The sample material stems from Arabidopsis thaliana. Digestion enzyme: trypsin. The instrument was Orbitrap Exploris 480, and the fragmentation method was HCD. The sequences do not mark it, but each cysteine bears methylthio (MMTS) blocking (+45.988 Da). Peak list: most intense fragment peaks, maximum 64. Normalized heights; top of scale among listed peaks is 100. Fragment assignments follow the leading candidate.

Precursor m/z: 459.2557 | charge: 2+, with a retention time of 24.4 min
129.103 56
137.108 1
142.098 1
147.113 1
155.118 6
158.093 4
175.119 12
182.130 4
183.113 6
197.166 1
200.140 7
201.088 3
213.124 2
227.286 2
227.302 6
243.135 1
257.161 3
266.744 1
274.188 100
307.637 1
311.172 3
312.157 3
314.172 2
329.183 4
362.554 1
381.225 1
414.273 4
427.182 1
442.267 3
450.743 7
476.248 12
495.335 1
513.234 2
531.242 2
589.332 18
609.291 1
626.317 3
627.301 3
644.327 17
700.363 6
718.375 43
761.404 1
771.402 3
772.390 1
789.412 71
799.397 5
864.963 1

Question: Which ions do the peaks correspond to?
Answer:
274.19  y2
789.41  y7
718.38  y6
589.33  y5
644.33  b6
175.12  y1
476.25  y4
450.74  prec-NH3++
200.14  b2
700.36  y6-H2O
183.11  b2-NH3
182.13  b2-H2O
329.18  b3
414.27  a4
158.09  y1-NH3
626.32  b6-H2O
771.40  y7-H2O
627.30  b6-NH3
442.27  b4
201.09  int(AE)
312.16  b3-NH3
257.16  y2-NH3
311.17  b3-H2O
314.17  int(AEI)
213.12  b4-NH3++
243.14  int(EI)
772.39  y7-NH3

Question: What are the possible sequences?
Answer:
- KAEISDVR	near certain, 99%

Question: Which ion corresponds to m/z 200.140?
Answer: m/z 200.140 is labelled b2, which refers to the first 2 residues (KA), charge 1+.